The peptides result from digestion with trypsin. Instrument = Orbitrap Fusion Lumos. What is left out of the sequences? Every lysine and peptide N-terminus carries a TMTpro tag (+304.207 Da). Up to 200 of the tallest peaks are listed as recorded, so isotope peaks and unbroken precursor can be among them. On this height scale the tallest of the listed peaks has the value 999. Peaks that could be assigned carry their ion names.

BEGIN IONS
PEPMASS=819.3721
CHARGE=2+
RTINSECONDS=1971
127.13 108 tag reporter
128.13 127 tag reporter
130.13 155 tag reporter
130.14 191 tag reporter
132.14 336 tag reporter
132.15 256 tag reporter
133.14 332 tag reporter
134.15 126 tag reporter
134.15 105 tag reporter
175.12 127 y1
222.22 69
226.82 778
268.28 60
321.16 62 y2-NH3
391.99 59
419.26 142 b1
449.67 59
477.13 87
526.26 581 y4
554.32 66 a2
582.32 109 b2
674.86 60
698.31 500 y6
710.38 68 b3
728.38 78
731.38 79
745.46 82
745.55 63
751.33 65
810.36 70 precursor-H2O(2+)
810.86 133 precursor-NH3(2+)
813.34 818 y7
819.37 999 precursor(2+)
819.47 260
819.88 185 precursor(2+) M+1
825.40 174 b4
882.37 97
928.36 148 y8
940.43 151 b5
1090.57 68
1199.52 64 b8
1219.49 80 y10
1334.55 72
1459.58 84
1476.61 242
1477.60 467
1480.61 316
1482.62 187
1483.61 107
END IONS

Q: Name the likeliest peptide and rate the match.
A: NYQN(deam)DGDSTYR
Confidence: 99%